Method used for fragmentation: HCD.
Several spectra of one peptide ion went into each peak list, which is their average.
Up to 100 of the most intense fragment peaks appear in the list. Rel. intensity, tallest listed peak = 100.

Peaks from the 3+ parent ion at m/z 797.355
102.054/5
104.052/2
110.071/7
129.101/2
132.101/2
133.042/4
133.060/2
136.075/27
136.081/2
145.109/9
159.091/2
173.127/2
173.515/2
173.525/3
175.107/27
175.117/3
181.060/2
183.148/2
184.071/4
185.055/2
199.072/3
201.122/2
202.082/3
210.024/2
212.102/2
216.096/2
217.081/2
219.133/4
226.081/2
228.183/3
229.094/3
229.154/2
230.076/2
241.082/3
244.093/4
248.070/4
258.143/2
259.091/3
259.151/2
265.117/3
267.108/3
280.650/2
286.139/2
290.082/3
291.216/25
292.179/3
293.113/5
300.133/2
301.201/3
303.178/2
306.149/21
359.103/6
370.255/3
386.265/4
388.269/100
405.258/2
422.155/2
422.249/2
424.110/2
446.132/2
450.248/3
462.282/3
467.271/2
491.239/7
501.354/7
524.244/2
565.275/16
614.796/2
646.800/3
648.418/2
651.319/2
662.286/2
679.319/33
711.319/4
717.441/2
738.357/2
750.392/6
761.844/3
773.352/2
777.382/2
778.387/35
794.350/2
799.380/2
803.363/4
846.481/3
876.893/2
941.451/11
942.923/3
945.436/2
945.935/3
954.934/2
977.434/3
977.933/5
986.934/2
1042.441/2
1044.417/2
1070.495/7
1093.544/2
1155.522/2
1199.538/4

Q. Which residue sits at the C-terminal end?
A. That is lysine (K).

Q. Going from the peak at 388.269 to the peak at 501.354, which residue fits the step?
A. The step is 113.085; leucine or isoleucine (L/I) has residue mass 113.084 and matches it.

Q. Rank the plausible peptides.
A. [iTRAQ4plex]-GTFDNVYEESC[Carbamidomethyl]ES[Phospho]FLPK[iTRAQ4plex]
Est. probability: 85%
Not ruled out: [iTRAQ4plex]-GTFDNVYEES[Phospho]C[Carbamidomethyl]ESFLPK[iTRAQ4plex] - 15%
These differ only in where the modification sits.

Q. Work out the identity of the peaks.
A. 102.054 (imm. E); 133.042 (imm. C(cam)); 136.075 (imm. Y); 145.109 (cleaved tag); 199.072 (internal ES-H2O); 202.082 (internal DN-CO); 217.081 (internal ES); 230.076 (internal DN); 241.082 (internal EE-H2O); 248.070 (internal SC[Carbamidomethyl]); 259.091 (internal EE); 265.117 (internal YE-CO); 290.082 (internal C[Carbamidomethyl]E); 291.216 (y1); 293.113 (internal YE); 303.178 (b2); 370.255 (y2-H2O); 388.269 (y2); 422.155 (internal YEE); 422.249 (a3); 450.248 (b3); 501.354 (y3); 565.275 (b4); 648.418 (y4); 651.319 (a5); 662.286 (b5-NH3); 679.319 (b5); 717.441 (y5-H3PO4); 750.392 (a6); 778.387 (b6); 846.481 (y6-H3PO4); 941.451 (b7); 1070.495 (b8); 1093.544 (y8-H3PO4); 1199.538 (b9)

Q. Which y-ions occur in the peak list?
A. y1, y2, y3 and y4.

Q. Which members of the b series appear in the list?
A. b2, b3, b4, b5, b6, b7, b8 and b9.

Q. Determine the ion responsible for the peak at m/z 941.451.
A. What appears at m/z 941.451 is b7, namely the first 7 residues (GTFDNVY), charge 1+.